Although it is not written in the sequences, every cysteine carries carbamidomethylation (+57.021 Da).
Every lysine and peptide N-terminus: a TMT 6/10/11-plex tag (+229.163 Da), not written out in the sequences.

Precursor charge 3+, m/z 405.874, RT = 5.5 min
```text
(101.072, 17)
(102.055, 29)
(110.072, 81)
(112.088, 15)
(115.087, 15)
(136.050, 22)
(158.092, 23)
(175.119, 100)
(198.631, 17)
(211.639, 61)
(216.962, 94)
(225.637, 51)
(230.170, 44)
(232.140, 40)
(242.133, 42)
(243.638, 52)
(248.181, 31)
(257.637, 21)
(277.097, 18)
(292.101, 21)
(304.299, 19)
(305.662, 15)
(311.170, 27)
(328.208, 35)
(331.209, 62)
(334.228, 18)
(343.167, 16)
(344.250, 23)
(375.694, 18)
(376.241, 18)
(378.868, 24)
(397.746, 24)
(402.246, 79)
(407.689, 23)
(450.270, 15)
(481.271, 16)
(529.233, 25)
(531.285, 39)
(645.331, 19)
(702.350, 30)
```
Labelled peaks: 175.119 y1; 232.140 y2; 331.209 y3; 402.246 y4; 531.285 y5; 645.331 y6; 702.350 y7; 257.637 b2++; 343.167 b4++; 407.689 b5++; 158.092 y1-NH3; 102.055 immonium E; 110.072 immonium H; 112.088 immonium R-NH3; 230.170 tag ion
Top hit: M[+15.9949]HGNEAVGR
Match probability: 0.98
Mods: oxidation on M1
Calculated monoisotopic mass: 1214.6029 Da
Share of listed intensity explained: 46%
Protein: Carboxypeptidase E (Cpe, P15087)
Organism: Rattus norvegicus
Cleavage: one end was not made by the enzyme
Order taken from the database: M1-H2

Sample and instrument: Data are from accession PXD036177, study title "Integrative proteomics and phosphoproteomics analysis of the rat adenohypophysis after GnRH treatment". Sample organism: Rattus norvegicus. The sample: material: adenohypophysis; multiplexed conditions: negative control and GnRH (gonadorelin) treated. Protease for the digest: trypsin. MS instrument: Q Exactive HF | fragmentation: HCD.